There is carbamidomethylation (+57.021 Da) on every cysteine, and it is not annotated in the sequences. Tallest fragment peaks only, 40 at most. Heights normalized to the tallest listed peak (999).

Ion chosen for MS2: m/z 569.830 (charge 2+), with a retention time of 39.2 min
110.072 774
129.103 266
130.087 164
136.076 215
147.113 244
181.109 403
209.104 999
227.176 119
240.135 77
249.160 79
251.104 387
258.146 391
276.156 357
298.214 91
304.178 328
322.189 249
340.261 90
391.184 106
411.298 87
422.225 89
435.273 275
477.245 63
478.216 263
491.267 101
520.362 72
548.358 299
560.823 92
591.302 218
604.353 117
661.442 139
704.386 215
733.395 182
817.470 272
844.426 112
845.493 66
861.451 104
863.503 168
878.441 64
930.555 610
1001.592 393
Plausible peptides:
1. HALLLLSDEK (99%)
Modifications: none | Source protein: GATOR1 complex protein NPRL3 (NPRL3, Q12980) | Protein's organism: Homo sapiens
Ion assignments:
b2+: 209.104
imm. H: 110.072
y8+: 930.555
a2+: 181.109
y9+: 1001.592
y2-H2O+: 258.146
y2+: 276.156
b3-H2O+: 304.178
b5+: 548.358
b4+: 435.273
y7+: 817.470
y1-H2O+: 129.103
y4+: 478.216
b3+: 322.189
y1+: 147.113
y5+: 591.302
y6+: 704.386
b8+: 863.503
y1-NH3+: 130.087
b6+: 661.442
internal LL: 227.176
y3+: 391.184
prec-H2O++: 560.823
internal ALL: 298.214
internal LLL: 340.261
internal ALLL: 411.298
a5+: 520.362
b8-H2O+: 845.493

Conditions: In terms of species, the sample is from Homo sapiens. Fragmentation was done with HCD.